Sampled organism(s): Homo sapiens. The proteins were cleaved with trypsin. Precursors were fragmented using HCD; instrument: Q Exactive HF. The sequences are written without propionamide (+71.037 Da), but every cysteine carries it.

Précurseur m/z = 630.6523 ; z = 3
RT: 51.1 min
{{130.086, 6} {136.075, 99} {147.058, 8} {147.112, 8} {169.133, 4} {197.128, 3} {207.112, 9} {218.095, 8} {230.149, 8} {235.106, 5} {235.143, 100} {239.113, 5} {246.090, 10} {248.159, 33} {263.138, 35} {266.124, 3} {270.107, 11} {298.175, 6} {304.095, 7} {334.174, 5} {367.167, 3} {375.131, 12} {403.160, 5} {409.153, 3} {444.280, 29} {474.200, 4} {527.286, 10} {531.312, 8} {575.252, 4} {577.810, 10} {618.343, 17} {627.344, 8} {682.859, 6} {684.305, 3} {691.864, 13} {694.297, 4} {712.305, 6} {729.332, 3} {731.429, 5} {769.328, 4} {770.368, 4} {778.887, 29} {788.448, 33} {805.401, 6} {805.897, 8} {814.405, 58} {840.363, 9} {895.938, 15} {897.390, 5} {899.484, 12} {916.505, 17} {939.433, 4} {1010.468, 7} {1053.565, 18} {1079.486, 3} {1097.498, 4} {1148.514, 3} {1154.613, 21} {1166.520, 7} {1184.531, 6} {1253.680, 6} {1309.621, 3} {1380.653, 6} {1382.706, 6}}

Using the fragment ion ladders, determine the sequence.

The precursor at m/z 630.6523, charge 3+, has a neutral mass of 1888.935 Da.

y series (read from the C-terminus; start 19.018, water plus a proton):
y1 147.112: +128.094 = K
y2 248.159: +101.047 = T
y4 444.280: +196.121 = a gap consistent with P + V
y5 531.312: +87.032 = S
y6 618.343: +87.031 = S
y7 731.429: +113.086 = L/I
y8 788.448: +57.019 = G
y9 916.505: +128.057 = Q
y10 1053.565: +137.060 = H
y11 1154.613: +101.048 = T
y12 1253.680: +99.067 = V
Taking the last y ion from MH+ leaves 636.26 = an unread stretch

Series: b; read from: N-terminus; start: a proton (1.007):
b2 263.138: +262.131 = a gap consistent with V + Y
b3 334.174: +71.036 = A

The complement of y 1253.680 lies 303.10 from b 334.174: a gap consistent with C(+71.04) + E

Result: [262.131]A[303.10]VTHQGLSS[196.121]TK, incomplete where a mass is shown. Any L could be I.

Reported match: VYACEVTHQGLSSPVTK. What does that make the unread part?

262.131 = VY (calculated 262.132)
303.10 = C[Propionamide]E (calculated 303.089)
196.121 = PV (calculated 196.121)
Its calculated mass is 1888.935 Da, and the precursor gives 1888.935.

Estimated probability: 0.99
Identified fragments:
- 235.143: a(2)
- 136.075: imm(Y)
- 814.405: y(15)²⁺
- 263.138: b(2)
- 248.159: y(2)
- 788.448: y(8)
- 444.280: y(4)
- 778.887: y(14)²⁺
- 1154.613: y(11)
- 1053.565: y(10)
- 916.505: y(9)
- 618.343: y(6)
- 895.938: y(16)²⁺
- 691.864: y(13)²⁺
- 375.131: ACE internal
- 899.484: y(9)-NH3
- 527.286: y(10)²⁺
- 577.810: y(11)²⁺
- 246.090: AC internal
- 207.112: YA-CO internal
- 147.112: y(1)
- 218.095: AC-CO internal
- 531.312: y(5)
- 230.149: y(2)-H2O
- 805.897: y(15)-NH3²⁺
- 627.344: y(12)²⁺
- 304.095: CE internal
- 1253.680: y(12)
- 682.859: y(13)-H2O²⁺
- 298.175: PVT internal
- 805.401: y(15)-H2O²⁺
- 130.086: y(1)-NH3
- 334.174: b(3)
- 403.160: CEV internal
- 235.106: YA internal
- 239.113: TH internal
- 731.429: y(7)
- 169.133: PV-CO internal
- 770.368: y(14)-NH3²⁺
- 474.200: ACEV internal
- 197.128: PV internal
- 266.124: HQ internal
- 409.153: YAC internal